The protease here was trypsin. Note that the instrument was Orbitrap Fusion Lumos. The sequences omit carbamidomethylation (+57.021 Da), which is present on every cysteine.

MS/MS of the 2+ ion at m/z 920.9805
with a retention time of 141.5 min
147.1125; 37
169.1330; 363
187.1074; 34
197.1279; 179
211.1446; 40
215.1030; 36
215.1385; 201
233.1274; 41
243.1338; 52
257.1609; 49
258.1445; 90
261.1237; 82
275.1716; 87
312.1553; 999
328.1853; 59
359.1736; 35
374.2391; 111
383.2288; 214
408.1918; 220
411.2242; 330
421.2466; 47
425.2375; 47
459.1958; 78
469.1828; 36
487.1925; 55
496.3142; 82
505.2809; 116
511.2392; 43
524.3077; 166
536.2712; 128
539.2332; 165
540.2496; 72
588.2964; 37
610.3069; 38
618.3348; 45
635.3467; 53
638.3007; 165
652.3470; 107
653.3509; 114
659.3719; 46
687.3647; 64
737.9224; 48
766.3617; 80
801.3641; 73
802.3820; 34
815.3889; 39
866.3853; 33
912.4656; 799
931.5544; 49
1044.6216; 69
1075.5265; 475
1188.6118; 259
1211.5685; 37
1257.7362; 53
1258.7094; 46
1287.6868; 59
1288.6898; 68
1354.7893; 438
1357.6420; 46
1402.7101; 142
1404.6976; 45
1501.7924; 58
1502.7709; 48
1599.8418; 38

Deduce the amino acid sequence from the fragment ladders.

The precursor m/z of 920.9805 at charge 2+ translates to a neutral mass of 1839.946 Da.

Start at 19.018 (water plus a proton) and follow the y series from the C-terminus:
y1 147.1125: +128.0947 = K
y2 275.1716: +128.0591 = Q
y3 374.2391: +99.0675 = V
y4 505.2809: +131.0418 = M
y5 652.3470: +147.0661 = F
y7 912.4656: +260.1186 = a gap that may be L/I + M(+15.99), or P + Y (this step gives no order)
y8 1075.5265: +163.0609 = Y
y9 1188.6118: +113.0853 = L/I
y10 1287.6868: +99.0750 = V
y11 1402.7101: +115.0233 = D
From the end of the y ladder to the whole peptide (MH+): 438.24 = a stretch that the mass alone does not identify

Reading from the N-terminal end, the b series starts at a proton (1.007):
b2 243.1338: +242.1265 = a gap that may be E + L/I, or K + N (this step gives no order)
b? 653.3509: +410.2171 = a stretch that the mass alone does not identify

Between the cleavages of b 243.1338 and y 1402.7101, by the precursor mass: 196.12 = a gap that may be P + V (this step gives no order)

Putting the steps together: (242.1265 Da)(196.12 Da)DVLY(260.1186 Da)FMVQK. This is not a full sequence. L stands for leucine or isoleucine, which have the same mass.

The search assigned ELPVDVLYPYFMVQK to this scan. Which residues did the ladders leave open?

- EL: calculated 242.127, observed 242.1265
- PV: calculated 196.121, observed 196.12
- PY: calculated 260.116, observed 260.1186
Total: 1839.948 Da calculated, 1839.946 Da from the precursor.

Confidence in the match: confident, 99%
Explained peaks: 147.11 y1 | 215.14 a2 | 243.13 b2 | 257.16 y2-H2O | 258.14 y2-NH3 | 275.17 y2 | 312.16 internal PVD | 328.19 internal DVL | 359.17 internal MVQ | 374.24 y3 | 408.19 internal PYF | 411.22 internal PVDV | 421.25 b4-H2O | 425.24 internal LPVD | 505.28 y4 | 524.31 internal PVDVL | 536.27 b5-H2O | 539.23 internal PYFM | 635.35 b6-H2O | 638.30 internal PYFMV | 652.35 y5 | 653.35 b6 | 766.36 internal PYFMVQ | 912.47 y7 | 1075.53 y8 | 1188.61 y9 | 1287.69 y10 | 1288.69 y10 iso1 | 1402.71 y11